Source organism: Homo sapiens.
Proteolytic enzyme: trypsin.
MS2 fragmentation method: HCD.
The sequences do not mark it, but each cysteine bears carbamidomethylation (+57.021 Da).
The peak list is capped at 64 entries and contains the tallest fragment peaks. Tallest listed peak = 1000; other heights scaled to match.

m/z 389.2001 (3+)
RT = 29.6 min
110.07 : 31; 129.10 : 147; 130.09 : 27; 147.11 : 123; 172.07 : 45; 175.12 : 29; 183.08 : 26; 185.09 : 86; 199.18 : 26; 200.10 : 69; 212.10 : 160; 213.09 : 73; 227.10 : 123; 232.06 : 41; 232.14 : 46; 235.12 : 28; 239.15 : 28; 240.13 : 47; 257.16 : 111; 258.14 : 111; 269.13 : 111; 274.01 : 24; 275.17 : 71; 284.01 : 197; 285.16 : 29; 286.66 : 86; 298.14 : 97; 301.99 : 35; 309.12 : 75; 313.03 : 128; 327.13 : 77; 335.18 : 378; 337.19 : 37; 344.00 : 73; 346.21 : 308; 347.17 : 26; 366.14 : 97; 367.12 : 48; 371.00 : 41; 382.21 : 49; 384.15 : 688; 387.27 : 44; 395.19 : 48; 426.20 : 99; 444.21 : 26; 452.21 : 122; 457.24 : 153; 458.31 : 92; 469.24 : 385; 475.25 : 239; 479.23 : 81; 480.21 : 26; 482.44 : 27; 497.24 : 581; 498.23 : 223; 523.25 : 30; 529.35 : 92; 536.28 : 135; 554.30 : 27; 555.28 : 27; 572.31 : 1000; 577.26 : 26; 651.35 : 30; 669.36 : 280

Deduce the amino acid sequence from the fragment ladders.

In neutral form, the 3+ precursor at m/z 389.2001 has a mass of 1164.578 Da.

The y series is read from the C-terminus and starts from water plus a proton (19.018):
y1 147.11: +128.09 = K
y2 275.17: +128.06 = Q
y3 346.21: +71.04 = A
y4 475.25: +129.04 = E
y5 572.31: +97.06 = P
y6 669.36: +97.05 = P
Step from the final y ion to the whole peptide (MH+): 496.23 = a gap (residues unknown)

b series, N-terminal end first, starting from the mass of a proton (1.007):
b2 213.09: +212.08 = perhaps D + P (order unknown)
b3 327.13: +114.04 = N
b4 384.15: +57.02 = G
b5 497.24: +113.09 = L/I

These singly charged ions give only part of the sequence: [212.08]NGLPPEAQK. Any L could be I.

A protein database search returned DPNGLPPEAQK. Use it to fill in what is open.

DP accounts for the 212.08 gap (calc. 212.080).
The peptide's calculated mass is 1164.578 Da.

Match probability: 99%
Matched peaks:
ion	m/z
y1-H2O	129.10
y1-NH3	130.09
y1	147.11
int(NG)	172.07
a2	185.09
int(AQ)	200.10
int(PN)	212.10
b2	213.09
int(PE)	227.10
y2-H2O	257.16
y2-NH3	258.14
int(PNG)	269.13
y2	275.17
int(NGL)	285.16
y5(2+)	286.66
int(PEA)	298.14
b3-H2O	309.12
b3	327.13
y6(2+)	335.18
y3	346.21
b4-H2O	366.14
b4-NH3	367.12
int(PNGL)	382.21
b4	384.15
int(PPEA)	395.19
int(PEAQ)	426.20
y4-H2O	457.24
a5	469.24
y4	475.25
b5-H2O	479.23
b5-NH3	480.21
b5	497.24
int(PPEAQ)	523.25
y5-NH3	555.28
y5	572.31
b6-NH3	577.26
y6-H2O	651.35
y6	669.36